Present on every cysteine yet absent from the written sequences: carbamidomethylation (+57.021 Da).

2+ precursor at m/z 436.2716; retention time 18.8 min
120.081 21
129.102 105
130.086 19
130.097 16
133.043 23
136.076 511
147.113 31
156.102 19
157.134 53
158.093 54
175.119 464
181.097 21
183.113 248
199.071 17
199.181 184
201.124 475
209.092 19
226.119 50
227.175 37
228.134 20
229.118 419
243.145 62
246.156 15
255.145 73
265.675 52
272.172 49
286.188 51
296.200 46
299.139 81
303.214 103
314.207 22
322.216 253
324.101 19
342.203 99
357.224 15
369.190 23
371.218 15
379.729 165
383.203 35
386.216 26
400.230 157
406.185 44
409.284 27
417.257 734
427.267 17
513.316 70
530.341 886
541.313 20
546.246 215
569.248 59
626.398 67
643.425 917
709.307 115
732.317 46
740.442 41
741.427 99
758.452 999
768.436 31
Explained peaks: 175.119 is y1 +R, 303.214 is y2 +K, 417.257 is y3 +N, 530.341 is y4 +I, 265.675 is y4(2+), 643.425 is y5 +L, 322.216 is y5(2+), 758.452 is y6 +D, 379.729 is y6(2+), 229.118 is b2 +LD, 342.203 is b3 +L, 158.093 is y1-NH3, 286.188 is y2-NH3, 400.230 is y3-NH3, 513.316 is y4-NH3, 626.398 is y5-NH3, 740.442 is y6-H2O, 741.427 is y6-NH3, 371.218 is y6-NH3(2+), 201.124 is a2, 314.207 is a3, 427.267 is parent-H2O(2+), 199.181 is LI-CO internal, 227.175 is LI internal, 228.134 is IN internal, 243.145 is NK internal
Best candidate: LDLINKR
Posterior probability: 0.99
Modified residues: none; Chemical formula: C38H70N12O11; Calculated mass: 870.5287 Da; Share of listed intensity explained: 76%; Bonds covered: 6 of 6; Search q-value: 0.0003; Taxon: Homo sapiens; Observed mass: 870.529 Da; Cleavage: one end was not made by the enzyme; Order not fixed by the main ion series: none

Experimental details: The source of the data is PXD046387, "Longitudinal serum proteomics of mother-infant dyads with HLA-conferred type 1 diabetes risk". The sample analysed here came from Homo sapiens. Sample details: material: serum; clinical group: HLA-conferred type 1 diabetes risk. Proteins were subjected to digestion with trypsin. MS instrument: Q Exactive HF | fragmentation: HCD.